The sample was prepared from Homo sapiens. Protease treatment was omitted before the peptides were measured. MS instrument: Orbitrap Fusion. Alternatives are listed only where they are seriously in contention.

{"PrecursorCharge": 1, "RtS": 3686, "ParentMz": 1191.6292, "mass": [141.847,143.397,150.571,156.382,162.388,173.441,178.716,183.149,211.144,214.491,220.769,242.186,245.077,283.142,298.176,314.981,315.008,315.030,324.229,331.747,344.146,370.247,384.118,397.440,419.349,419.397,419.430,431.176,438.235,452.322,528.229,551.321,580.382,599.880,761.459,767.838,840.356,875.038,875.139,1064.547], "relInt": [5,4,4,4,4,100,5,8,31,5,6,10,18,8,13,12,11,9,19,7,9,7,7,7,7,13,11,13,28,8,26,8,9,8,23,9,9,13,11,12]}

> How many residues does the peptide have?
A total of 10 residues.

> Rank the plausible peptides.
DEVSPLLKQY
Confidence: high
Other possibilities: none

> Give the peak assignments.
y3 438.235, y4 551.321, y6 761.459, b2 245.077, b3 344.146, b4 431.176, b5 528.229, internal-SPL 298.176, internal-PLL 324.229, internal-LKQ 370.247, internal-PLLK 452.322, internal-PLLKQ 580.382

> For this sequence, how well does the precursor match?
Theoretical m/z 1191.6256; mass error +3.0 ppm.

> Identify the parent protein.
Negative elongation factor B (NELFB, Q8WX92), residues 159 to 168.

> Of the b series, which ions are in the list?
b2, b3, b4 and b5.

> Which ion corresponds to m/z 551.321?
The signal at m/z 551.321 corresponds to y4, namely the last 4 residues (LKQY), charge 1+.